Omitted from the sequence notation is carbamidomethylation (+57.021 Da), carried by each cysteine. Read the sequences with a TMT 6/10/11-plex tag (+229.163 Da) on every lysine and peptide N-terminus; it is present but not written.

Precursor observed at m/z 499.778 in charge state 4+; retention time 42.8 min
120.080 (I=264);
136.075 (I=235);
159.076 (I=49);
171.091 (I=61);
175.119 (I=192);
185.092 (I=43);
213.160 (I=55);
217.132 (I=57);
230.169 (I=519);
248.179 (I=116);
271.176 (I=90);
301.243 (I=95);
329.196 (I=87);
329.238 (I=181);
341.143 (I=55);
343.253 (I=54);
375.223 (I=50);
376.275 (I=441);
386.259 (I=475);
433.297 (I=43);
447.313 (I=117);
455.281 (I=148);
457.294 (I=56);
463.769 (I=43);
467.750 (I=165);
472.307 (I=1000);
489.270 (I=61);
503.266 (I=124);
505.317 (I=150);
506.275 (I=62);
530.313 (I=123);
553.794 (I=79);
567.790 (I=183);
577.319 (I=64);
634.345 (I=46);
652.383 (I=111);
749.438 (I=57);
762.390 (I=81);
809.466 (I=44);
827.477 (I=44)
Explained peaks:
m/z 376.275: y1 +K
m/z 505.317: y2 +E
m/z 652.383: y3 +F
m/z 749.438: y4 +P
m/z 375.223: y4²⁺
m/z 329.196: b4²⁺
m/z 467.750: b6²⁺ +YN
m/z 503.266: b7²⁺ +A
m/z 567.790: b8²⁺ +E
m/z 120.080: imm F
m/z 136.075: imm Y
m/z 230.169: whole tag
Possible peptides:
* RGVDYNAEIPFEK - firm
Bond coverage: 8 of 12
Source protein: Cell division cycle 5-like protein (CDC5L, Q99459)
Residues: 206-218
Organism: Homo sapiens
Neutral mass: 1995.083 Da
Residues the ladder does not order: R1-D4, Y5-N6

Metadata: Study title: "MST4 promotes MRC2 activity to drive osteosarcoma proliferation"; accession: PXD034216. The sample was prepared from Homo sapiens. Digestion of the proteins employed trypsin. The spectra come from Orbitrap Fusion, and fragmentation was by HCD.